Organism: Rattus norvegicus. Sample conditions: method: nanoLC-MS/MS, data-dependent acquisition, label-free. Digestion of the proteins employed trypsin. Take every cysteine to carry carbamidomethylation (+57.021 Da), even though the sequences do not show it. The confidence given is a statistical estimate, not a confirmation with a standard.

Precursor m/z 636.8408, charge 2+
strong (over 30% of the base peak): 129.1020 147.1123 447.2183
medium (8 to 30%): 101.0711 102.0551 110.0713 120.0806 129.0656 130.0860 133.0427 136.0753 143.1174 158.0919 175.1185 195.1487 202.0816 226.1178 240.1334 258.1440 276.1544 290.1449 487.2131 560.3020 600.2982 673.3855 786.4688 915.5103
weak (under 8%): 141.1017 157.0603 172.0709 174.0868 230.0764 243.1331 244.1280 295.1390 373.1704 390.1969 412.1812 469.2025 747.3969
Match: DKNELLEAVNK
Estimated probability: 99%
Molecular formula: C54H93N15O20; Calculated mass: 1271.6721 Da; Explained intensity: 45%; Taxon: Rattus norvegicus; Measured neutral mass: 1271.667 Da; Order not fixed by the main ion series: D1-K2, E7-N10
Ions assigned: 147.1123 [y1], 560.3020 [y5], 673.3855 [y6], 786.4688 [y7], 915.5103 [y8], 244.1280 [b2], 487.2131 [b4], 600.2982 [b5], 129.1020 [y1-H2O], 130.0860 [y1-NH3], 226.1178 [b2-H2O], 469.2025 [b4-H2O], 102.0551 [imm E]